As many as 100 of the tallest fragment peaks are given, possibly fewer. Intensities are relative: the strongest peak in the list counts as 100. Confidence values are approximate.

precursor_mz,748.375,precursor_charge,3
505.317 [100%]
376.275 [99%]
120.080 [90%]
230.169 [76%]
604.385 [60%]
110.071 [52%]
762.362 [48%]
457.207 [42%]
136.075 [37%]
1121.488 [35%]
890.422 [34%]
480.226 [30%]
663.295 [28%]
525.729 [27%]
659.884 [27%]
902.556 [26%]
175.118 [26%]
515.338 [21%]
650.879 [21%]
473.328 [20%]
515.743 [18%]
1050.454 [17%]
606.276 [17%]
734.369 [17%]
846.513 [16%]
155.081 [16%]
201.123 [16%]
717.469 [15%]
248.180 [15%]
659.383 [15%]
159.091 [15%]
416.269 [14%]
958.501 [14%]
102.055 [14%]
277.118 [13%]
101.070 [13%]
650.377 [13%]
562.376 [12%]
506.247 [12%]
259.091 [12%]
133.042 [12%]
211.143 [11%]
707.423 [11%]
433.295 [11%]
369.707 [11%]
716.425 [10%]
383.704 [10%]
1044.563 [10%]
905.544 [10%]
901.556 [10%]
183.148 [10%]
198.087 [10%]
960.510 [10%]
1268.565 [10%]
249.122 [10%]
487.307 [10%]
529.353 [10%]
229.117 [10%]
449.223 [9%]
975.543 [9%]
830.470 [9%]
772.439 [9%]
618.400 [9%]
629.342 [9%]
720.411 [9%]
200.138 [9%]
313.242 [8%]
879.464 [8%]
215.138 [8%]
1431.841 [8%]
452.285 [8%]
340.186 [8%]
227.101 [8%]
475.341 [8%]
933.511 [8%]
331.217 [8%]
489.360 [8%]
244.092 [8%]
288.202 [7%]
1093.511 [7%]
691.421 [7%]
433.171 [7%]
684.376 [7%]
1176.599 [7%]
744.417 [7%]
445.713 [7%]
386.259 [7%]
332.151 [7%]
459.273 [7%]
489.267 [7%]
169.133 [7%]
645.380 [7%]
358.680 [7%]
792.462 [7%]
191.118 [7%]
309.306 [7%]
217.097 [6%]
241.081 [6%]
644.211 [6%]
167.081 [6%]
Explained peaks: 376.275: y1 | 505.317: y2 | 604.385: y3 | 717.469: y4 | 846.513: y5 | 331.217: b1 | 606.276: b3 | 663.295: b4 | 762.362: b5 | 890.422: b6 | 1050.454: b7 | 1121.488: b8 | 1268.565: b9 | 487.307: y2-H2O | 734.369: a5 | 101.070: imm. Q | 102.055: imm. E | 120.080: imm. F | 133.042: imm. C(cam) | 230.169: intact tag
Candidate: (tmt)-TC(cam)DGVQC(cam)AFEELVEK(tmt) (0.99)
Modified residues: a TMT 6/10/11-plex tag on the N-terminus, carbamidomethylation on C2, carbamidomethylation on C7 and a TMT 6/10/11-plex tag on K15 | Chemical formula: C90[13C]8H157N21[15N]2O32S2 | Matched intensity: 42% | Backbone bonds with an ion: 13 of 14 | From protein: Ras-related protein Rab-18 (RAB18, A0ABI7XQJ9) | Residues: 154-168 | Taxon: Felis catus | Residues the ladder does not order: C2-D3

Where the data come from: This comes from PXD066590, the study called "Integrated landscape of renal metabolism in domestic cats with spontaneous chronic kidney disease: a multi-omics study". The analysed material came from Felis catus. The sample: material: kidney cortex. Digestion: trypsin. MS used: Orbitrap Fusion Lumos.